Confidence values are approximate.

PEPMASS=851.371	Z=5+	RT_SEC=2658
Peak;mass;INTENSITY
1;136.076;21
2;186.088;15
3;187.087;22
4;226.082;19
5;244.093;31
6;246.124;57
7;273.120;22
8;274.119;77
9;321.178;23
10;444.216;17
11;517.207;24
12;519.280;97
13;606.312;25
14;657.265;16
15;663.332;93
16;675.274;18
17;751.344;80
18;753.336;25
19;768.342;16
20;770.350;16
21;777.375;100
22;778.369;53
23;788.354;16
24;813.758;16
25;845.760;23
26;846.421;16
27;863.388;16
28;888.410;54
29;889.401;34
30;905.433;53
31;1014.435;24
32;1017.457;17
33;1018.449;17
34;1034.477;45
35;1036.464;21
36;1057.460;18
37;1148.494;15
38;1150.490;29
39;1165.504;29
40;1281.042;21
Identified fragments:
ion	m/z
y8	777.375
y5	519.280
y7	663.332
b2	274.119
a2	246.124
y9-NH3	888.410
y9	905.433
y10	1034.477
int. NE	244.093
y6	606.312
b4	517.207
y3	321.178
int. SGQ	273.120
Y immonium	136.076
int. NE-H2O	226.082
b6	675.274
y9-H2O^2+	444.216
y10-NH3	1017.457
b7-H2O	770.350
b7	788.354
b6-H2O	657.265
int. GQ	186.088
y11-NH3	1148.494
Putative peptide: SWNEGTLSGQSSESGIEEELHHESGQ[+0.9840]YQMEQNGSPTSSK [30%]; SWNEGTLSGQ[+0.9840]SSESGIEEELHHESGQYQMEQNGSPTSSK [25%]; SWNEGTLSGQSSESGIEEELHHESGQYQ[+0.9840]MEQNGSPTSSK [20%]; SWNEGTLSGQSSESGIEEELHHESGQYQMEQNGSPTSSK picked at isotope +1 [10%]
Species: Homo sapiens | Measured neutral mass: 4251.819 Da

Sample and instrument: The sample under study is from Homo sapiens. Digestion was done with trypsin. Frag. method: HCD.